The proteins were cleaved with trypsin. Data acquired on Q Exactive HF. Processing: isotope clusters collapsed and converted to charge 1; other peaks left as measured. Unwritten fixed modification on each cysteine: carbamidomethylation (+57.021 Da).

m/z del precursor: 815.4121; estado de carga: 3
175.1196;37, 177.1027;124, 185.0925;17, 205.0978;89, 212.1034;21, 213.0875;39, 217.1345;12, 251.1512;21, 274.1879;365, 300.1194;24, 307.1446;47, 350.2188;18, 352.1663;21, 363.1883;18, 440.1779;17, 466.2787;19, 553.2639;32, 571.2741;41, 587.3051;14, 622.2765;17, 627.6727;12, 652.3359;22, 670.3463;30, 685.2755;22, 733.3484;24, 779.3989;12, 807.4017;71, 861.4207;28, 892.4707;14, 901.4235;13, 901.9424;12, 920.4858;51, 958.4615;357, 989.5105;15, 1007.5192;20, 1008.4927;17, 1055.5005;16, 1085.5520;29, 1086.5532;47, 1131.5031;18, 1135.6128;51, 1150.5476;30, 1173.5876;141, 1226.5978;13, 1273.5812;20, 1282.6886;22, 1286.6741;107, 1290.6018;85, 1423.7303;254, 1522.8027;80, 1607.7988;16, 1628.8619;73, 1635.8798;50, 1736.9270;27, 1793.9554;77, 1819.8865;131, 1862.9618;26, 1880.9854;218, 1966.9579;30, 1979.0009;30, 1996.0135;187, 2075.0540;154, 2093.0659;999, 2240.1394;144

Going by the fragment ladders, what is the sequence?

A precursor at m/z 815.4121 with charge 3+ means a neutral mass of 2443.214 Da.

y series read C-terminus first; origin at water plus a proton (19.018):
y1 175.1196: +156.1018 = R
y2 274.1879: +99.0683 = V
y ion 733.3484: +459.1605 = a gap, left open
y ion 958.4615: +225.1131 = tentatively P + Q, order unknown
y ion 1086.5532: +128.0917 = K
y ion 1173.5876: +87.0344 = S
y ion 1286.6741: +113.0865 = L/I
y ion 1423.7303: +137.0562 = H
y ion 1522.8027: +99.0724 = V
y ion 1635.8798: +113.0771 = L/I
y ion 1736.9270: +101.0472 = T
y ion 1793.9554: +57.0284 = G
y ion 1880.9854: +87.0300 = S
y ion 1996.0135: +115.0281 = D
y ion 2093.0659: +97.0524 = P
y ion 2240.1394: +147.0735 = F
From the final y ion to the full peptide (MH+): 204.08 = tentatively F + G, order unknown

Reading the b ions from the N-terminus, with a proton (1.007) as the start:
b2 205.0978: +204.0905 = tentatively F + G, order unknown
b3 352.1663: +147.0685 = F

Putting the steps together: [204.0905 Da]FPDSGTLVHLSK[225.1131 Da][459.1605 Da]VR. This is not a full sequence. Any L could be I.

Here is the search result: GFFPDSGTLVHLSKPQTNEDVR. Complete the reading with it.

Gap 204.0905 -> GF (204.090)
Gap 225.1131 -> PQ (225.111)
Gap 459.1605 -> TNED (459.160)
Peptide mass: 2443.213 Da (calculated).

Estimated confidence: confident
Ions assigned: {"y1": 175.1196, "y2": 274.1879, "y6": 733.3484, "y8": 958.4615, "y9": 1086.5532, "y10": 1173.5876, "y11": 1286.6741, "y12": 1423.7303, "y13": 1522.8027, "y14": 1635.8798, "y15": 1736.9270, "y16": 1793.9554, "y17": 1880.9854, "y18": 1996.0135, "y19": 2093.0659, "y20": 2240.1394, "b2": 205.0978, "b3": 352.1663, "y17-H2O": 1862.9618, "y18-NH3": 1979.0009, "y18-H2O 2+": 989.5105, "y19-H2O": 2075.0540, "a2": 177.1027, "internal PD-CO": 185.0925, "internal PD": 213.0875, "internal HL": 251.1512, "internal PDS": 300.1194, "internal LVH": 350.2188, "internal HLSK": 466.2787, "internal PDSGTL": 571.2741, "internal PQTNED": 685.2755}